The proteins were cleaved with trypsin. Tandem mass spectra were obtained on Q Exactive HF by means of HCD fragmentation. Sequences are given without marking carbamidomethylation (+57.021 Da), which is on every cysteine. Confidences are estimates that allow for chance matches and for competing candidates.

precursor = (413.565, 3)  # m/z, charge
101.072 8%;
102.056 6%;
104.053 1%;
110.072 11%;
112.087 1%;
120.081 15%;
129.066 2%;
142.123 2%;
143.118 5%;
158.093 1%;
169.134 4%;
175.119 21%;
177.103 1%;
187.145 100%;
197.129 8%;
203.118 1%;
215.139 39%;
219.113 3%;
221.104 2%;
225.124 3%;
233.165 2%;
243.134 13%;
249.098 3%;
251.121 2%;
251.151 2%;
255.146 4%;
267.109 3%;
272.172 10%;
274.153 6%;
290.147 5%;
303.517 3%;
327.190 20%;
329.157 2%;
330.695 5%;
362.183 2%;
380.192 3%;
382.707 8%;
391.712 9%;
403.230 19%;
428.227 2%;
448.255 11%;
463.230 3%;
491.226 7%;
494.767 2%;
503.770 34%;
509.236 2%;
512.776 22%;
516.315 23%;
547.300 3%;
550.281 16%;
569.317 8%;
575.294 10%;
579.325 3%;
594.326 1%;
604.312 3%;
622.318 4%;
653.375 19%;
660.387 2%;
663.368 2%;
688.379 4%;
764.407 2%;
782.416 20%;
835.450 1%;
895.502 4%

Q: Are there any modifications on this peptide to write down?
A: The answer is no.

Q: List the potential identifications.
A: TLEIEHLLDR
Reliability: secure, 99%

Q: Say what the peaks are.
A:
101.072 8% unknown;
102.056 6% imm E;
104.053 1% unknown;
110.072 11% imm H;
112.087 1% imm R-17;
120.081 15% unknown;
129.066 2% unknown;
142.123 2% unknown;
143.118 5% unknown;
158.093 1% y1-17;
169.134 4% unknown;
175.119 21% y1;
177.103 1% unknown;
187.145 100% a2;
197.129 8% b2-18;
203.118 1% unknown;
215.139 39% b2;
219.113 3% unknown;
221.104 2% unknown;
225.124 3% LE-18 internal;
233.165 2% unknown;
243.134 13% LE internal;
249.098 3% EH-18 internal;
251.121 2% unknown;
251.151 2% HL internal;
255.146 4% unknown;
267.109 3% EH internal;
272.172 10% unknown;
274.153 6% unknown;
290.147 5% y2;
303.517 3% unknown;
327.190 20% y5(2+);
329.157 2% unknown;
330.695 5% unknown;
362.183 2% IEH-18 internal;
380.192 3% IEH internal;
382.707 8% y6-18(2+);
391.712 9% y6(2+);
403.230 19% y3;
428.227 2% unknown;
448.255 11% y7(2+);
463.230 3% unknown;
491.226 7% unknown;
494.767 2% unknown;
503.770 34% y8-18(2+);
509.236 2% EIEH internal;
512.776 22% y8(2+);
516.315 23% y4;
547.300 3% unknown;
550.281 16% unknown;
569.317 8% y9(2+);
575.294 10% unknown;
579.325 3% unknown;
594.326 1% unknown;
604.312 3% unknown;
622.318 4% unknown;
653.375 19% y5;
660.387 2% unknown;
663.368 2% unknown;
688.379 4% unknown;
764.407 2% y6-18;
782.416 20% y6;
835.450 1% unknown;
895.502 4% y7

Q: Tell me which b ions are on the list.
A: b2.

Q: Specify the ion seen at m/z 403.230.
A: The peak at m/z 403.230 is assigned to y3, which represents the last 3 residues (LDR), charge 1+.

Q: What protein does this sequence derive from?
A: Multiple sugar transport system ATP-binding protein (DFP98_13680, A0A3D9I7B0, Cohnella phaseoli), residues 122 to 131 (other genes whose proteins hold it: 1).